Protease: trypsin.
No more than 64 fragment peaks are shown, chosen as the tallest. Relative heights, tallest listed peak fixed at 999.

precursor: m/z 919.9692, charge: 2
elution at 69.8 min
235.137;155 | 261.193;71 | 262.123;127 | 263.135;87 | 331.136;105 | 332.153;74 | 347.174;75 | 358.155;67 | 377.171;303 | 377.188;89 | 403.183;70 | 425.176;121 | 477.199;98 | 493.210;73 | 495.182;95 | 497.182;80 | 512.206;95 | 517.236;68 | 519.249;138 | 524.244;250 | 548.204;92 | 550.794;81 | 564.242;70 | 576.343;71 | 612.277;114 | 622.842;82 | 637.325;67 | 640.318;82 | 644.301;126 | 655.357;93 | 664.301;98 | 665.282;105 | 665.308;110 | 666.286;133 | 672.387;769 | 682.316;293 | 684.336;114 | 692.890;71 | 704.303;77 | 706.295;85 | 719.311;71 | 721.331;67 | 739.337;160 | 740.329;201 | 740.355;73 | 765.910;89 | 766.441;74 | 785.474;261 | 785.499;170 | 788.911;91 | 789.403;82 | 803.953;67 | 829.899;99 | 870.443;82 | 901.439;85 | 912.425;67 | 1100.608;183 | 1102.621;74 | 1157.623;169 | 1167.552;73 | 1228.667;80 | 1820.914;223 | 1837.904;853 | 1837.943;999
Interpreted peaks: {"y10": 1100.61, "y11 +G": 1157.62, "y12 +A": 1228.67, "y15++ +NFS": 788.91, "y16++ +Y": 870.44, "b2 +VY": 263.14, "b3 +N": 377.19, "b4 +F": 524.24, "b6 +SA": 682.32, "b7 +G": 739.34, "b6-H2O": 664.30, "b6-NH3": 665.28, "b7-H2O": 721.33}
Candidates, best first:
  VYNFSAGPAVLPEPVLK with a potassium ion in place of a proton (+37.956 Da); the site is not settled	40%
Precursor neutral mass: 1837.924 Da